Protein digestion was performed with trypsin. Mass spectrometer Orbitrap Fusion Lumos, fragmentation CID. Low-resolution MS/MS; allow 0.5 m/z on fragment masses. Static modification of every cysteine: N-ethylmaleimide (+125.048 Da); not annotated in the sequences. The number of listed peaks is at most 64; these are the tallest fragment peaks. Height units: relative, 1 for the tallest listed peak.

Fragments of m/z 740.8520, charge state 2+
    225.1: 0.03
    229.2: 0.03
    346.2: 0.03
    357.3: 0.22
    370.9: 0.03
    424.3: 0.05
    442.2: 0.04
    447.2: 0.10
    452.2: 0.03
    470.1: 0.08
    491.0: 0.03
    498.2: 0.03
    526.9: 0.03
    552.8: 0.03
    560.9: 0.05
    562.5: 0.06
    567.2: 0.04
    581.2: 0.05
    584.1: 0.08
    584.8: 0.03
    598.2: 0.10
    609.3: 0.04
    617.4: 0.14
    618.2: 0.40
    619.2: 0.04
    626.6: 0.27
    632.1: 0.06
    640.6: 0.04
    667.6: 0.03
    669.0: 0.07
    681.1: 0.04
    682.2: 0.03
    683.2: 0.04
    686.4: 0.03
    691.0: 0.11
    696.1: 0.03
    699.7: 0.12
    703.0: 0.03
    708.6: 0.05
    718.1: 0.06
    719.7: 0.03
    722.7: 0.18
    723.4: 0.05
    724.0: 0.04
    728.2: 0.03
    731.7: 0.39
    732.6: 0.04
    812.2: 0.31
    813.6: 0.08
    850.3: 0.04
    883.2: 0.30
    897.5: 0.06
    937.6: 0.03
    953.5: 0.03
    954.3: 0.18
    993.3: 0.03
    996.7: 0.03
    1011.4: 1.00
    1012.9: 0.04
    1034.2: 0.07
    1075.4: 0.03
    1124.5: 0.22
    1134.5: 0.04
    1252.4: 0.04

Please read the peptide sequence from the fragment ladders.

A neutral mass of 1479.689 Da follows from the precursor at m/z 740.8520 with charge 2+.

The y series goes from the C-terminus, and its starting value is water plus a proton (19.018):
y? 346.2: +327.2 = a gap, perhaps C(+125.05) + V
y? 447.2: +101.0 = T
y? 584.1: +136.9 = H
y? 812.2: +228.1 = C(+125.05)
y? 883.2: +71.0 = A
y? 954.3: +71.1 = A
y? 1011.4: +57.1 = G
y? 1124.5: +113.1 = L/I
y? 1252.4: +127.9 = K/Q
Going from the last y ion to the whole peptide (MH+): 228.3 = a stretch that the mass alone does not identify

The b ladder begins at 1.007 (a proton) and is read from the N-terminus:
b? 229.2: +228.2 = a stretch that the mass alone does not identify
b? 357.3: +128.1 = K/Q
b? 470.1: +112.8 = L/I
b? 598.2: +128.1 = a gap, perhaps K/Q, or A + G
b? 897.5: +299.3 = a gap, perhaps A + C(+125.05), or L/I + W
b? 1034.2: +136.7 = H

The steps fix <gap 228.2>(K/Q)LGAACHT<gap 327.2>, where a mass stands for residues that they leave open. Mass does not tell L from I, so L stands for either.

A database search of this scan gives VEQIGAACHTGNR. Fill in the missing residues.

228.2 = VE (calculated 228.111)
327.2 = GNR (calculated 327.166)
The peptide's calculated mass is 1479.689 Da.

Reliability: high, 99%
Marked peaks: 229.2 b2, 346.2 y3, 357.3 b3, 447.2 y4, 452.2 b4-H2O, 470.1 b4, 567.2 y5-NH3, 581.2 b6-NH3, 584.1 y5, 598.2 b6, 626.6 y11^2, 691.0 y12^2, 731.7 precursor-H2O^2, 812.2 y6, 883.2 y7, 897.5 b8, 954.3 y8, 993.3 y9-H2O, 1011.4 y9, 1034.2 b9, 1124.5 y10, 1252.4 y11